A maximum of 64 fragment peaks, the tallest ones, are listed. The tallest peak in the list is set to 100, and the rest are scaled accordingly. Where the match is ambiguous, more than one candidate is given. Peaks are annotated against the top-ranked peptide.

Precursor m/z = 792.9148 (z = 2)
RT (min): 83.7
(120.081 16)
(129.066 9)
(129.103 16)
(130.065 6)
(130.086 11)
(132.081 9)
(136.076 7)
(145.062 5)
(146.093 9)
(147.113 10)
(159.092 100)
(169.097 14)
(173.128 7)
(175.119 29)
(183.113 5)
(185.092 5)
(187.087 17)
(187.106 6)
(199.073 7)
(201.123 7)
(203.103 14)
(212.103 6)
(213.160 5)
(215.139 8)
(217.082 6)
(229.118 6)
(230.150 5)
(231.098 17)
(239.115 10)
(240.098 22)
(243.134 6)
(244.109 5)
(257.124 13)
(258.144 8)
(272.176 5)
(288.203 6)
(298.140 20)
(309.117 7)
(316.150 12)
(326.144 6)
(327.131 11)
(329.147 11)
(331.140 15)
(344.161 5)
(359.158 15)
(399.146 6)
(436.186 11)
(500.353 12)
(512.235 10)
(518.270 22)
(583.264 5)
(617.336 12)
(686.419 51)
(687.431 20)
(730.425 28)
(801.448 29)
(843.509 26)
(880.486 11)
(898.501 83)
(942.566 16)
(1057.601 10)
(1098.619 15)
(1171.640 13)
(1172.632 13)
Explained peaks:
175.119,y1 +R
288.203,y2 +L
500.353,y4 +LV
686.419,y6 +GE
801.448,y7 +N[+0.9840]
898.501,y8 +P
1098.619,y10 +SL
231.098,b2 +TE
359.158,b3 +Q
880.486,y8-H2O
203.103,a2
512.235,internal PN[+0.9840]GEL
Rank 1: TEQQSLPN[+0.9840]GELVLR
Est. probability: 99%
Modified residues: deamidation on N8
Monoisotopic mass: 1583.8155 Da
Mass error: -0.3 ppm
Share of listed intensity explained: 31%
Bond coverage: 9 of 13
Protein: Acyl-CoA thioester hydrolase (PMI1354, B4EWI4)
Observed mass: 1583.815 Da
Order taken from the database: T1-E2, S5-L6, G9-E10, L11-V12

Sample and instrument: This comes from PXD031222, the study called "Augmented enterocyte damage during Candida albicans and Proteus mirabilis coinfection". The study covers Candida albicans and Proteus mirabilis HI4320. Sample details: strain: HI4320; medium: KBM cell culture medium; treatment: none (unconditioned medium); time: 5 h. The proteins underwent trypsin digestion. The data come from Q Exactive HF.